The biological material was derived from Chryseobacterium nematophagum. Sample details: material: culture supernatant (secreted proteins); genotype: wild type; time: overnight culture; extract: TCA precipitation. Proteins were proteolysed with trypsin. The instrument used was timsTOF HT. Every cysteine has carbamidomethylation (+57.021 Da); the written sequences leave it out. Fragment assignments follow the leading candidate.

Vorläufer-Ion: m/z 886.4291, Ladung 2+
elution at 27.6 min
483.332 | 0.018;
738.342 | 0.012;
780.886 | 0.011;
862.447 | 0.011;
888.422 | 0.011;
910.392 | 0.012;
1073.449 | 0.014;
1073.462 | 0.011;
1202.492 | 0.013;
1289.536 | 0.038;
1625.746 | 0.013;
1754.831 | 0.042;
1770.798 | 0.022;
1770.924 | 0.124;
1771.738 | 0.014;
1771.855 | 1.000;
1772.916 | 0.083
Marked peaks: y6 738.342, y8 +GD 910.392, y9 +Y 1073.449, y10 +E 1202.492, y11 +S 1289.536, b4 483.332, y14-H2O 1625.746, p 1771.855
Likeliest peptide: KQIISEYGDEYSSPR
Confidence: 90%
Mods: none | Molecular formula: C77H118N20O28 | Share of listed intensity explained: 77% | Organism: Chryseobacterium nematophagum | Stretches of unproven order: K1-I4, G8-D9, E10-R15